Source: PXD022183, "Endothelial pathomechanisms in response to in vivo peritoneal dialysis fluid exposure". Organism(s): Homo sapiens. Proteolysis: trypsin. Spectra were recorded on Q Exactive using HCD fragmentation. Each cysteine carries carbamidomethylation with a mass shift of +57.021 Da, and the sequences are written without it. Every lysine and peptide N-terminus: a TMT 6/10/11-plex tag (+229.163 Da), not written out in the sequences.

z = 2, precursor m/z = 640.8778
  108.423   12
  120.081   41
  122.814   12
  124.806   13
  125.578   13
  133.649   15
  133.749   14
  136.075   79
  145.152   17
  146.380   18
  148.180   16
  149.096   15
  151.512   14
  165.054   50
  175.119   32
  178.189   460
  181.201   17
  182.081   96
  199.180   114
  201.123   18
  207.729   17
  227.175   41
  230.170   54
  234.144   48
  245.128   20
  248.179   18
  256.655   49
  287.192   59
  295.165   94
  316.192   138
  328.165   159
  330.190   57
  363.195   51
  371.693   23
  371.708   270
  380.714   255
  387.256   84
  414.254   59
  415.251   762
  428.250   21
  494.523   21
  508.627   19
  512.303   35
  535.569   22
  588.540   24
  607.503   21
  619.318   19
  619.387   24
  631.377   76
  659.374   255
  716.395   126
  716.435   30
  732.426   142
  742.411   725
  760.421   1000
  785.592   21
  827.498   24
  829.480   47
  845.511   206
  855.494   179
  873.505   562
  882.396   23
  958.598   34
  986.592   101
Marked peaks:
y1 +Y: 182.081
y2 +L: 295.165
b1 +G: 287.192
b2 +Q: 415.251
b3 +P: 512.303
b4 +F: 659.374
b5 +T: 760.421
b6 +I: 873.505
b7 +I: 986.592
b5-18: 742.411
b6-18: 855.494
a2: 387.256
a4: 631.377
a5: 732.426
a6: 845.511
a7: 958.598
II-28 internal: 199.180
II internal: 227.175
PF internal: 245.128
imm(F): 120.081
imm(Y): 136.075
whole tag: 230.170
Match: GQPFTIILY
Conf.: high, 99%
Calculated monoisotopic mass: 1279.7379 Da; Share of listed intensity explained: 67%; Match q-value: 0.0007; Protein match: Protein 4.2 (EPB42, P16452); Location: 36-44; Specificity: one end was not made by the enzyme